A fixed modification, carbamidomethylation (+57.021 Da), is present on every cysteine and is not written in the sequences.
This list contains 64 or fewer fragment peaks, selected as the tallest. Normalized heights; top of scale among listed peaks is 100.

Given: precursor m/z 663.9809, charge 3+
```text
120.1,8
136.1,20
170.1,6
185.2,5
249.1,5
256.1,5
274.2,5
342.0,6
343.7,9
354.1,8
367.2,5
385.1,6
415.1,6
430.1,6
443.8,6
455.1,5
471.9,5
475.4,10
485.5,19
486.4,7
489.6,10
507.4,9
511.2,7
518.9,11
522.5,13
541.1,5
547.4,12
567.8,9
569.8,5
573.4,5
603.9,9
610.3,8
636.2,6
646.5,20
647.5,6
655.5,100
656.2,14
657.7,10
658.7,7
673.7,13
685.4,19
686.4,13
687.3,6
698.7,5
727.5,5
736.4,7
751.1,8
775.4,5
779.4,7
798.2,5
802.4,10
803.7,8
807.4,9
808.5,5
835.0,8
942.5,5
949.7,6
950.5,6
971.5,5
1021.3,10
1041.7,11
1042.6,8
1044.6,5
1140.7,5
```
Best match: TRGEEYAYAFENEGVVR - 0.99
Modified residues: none
Formula: C87H128N24O30
Theoretical neutral mass: 1988.9228 Da
Precursor mass error: -1.0 ppm
Matched intensity: 37%
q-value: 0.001
Order taken from the database: T1-E5, N12-V15, V16-R17
Fragment matches:
- Imm-F, 120.1
- Imm-Y, 136.1
- y2, 274.2
- y8^2, 475.4
- y9^2, 511.2
- b5, 573.4
- y6-18, 655.5
- y6, 673.7
- b6, 736.4
- y7, 802.4
- b7, 807.4
- b7 isotope, 808.5
- y8, 949.7
- b9, 1041.7
- b9 isotope, 1042.6

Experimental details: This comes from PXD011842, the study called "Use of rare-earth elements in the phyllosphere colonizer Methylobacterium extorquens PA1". organism=Methylorubrum extorquens PA1. Peptides were produced with trypsin as the protease. Instrument: Orbitrap Fusion (fragmentation by HCD). Fragments were measured at unit resolution, so match them within 0.5 m/z.